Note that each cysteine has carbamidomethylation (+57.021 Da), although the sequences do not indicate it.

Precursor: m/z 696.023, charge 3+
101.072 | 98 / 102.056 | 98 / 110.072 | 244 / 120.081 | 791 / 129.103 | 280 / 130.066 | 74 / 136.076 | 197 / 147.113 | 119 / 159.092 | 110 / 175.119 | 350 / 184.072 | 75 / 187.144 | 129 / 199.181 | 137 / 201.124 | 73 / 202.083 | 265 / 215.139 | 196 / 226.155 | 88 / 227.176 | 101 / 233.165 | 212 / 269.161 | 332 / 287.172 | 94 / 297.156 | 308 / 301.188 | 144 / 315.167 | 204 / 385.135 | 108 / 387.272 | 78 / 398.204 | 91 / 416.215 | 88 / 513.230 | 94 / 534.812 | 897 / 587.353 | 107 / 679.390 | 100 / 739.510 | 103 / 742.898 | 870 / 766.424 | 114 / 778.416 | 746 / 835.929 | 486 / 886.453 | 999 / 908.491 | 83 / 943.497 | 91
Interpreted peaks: [(175.119, "y1 +R"), (387.272, "y3 +VL"), (587.353, "y5 +AE"), (534.812, "y9(2+)"), (742.898, "y13(2+)"), (778.416, "y14(2+) +A"), (835.929, "y15(2+) +D"), (886.453, "y16(2+) +T"), (202.083, "b2 +(+43.01)-GT"), (315.167, "b3 +I"), (416.215, "b4 +T"), (184.072, "b2-H2O"), (297.156, "b3-H2O"), (398.204, "b4-H2O"), (513.230, "b5-H2O"), (287.172, "a3"), (187.144, "TI-CO internal"), (215.139, "TI internal"), (102.056, "imm(E)"), (120.081, "imm(F)")]
Candidate: (+43.01)-GTITDAPGFDPLRDAEVLR
Confidence: 0.99
Mods: carbamylation on the N-terminus | Intensity explained: 71% | Source protein: Annexin A11 (ANXA11, P50995) | Location: 192-210 | Species: Homo sapiens | Residues the ladder does not order: G1-T2, P7-D10, P11-D14, A15-E16, V17-L18

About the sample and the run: The sample was prepared from Homo sapiens. Sample details: material: bladder tissue; method: LC-MS/MS, Q Exactive HF. Digestion: trypsin. Fragmentation was carried out by HCD.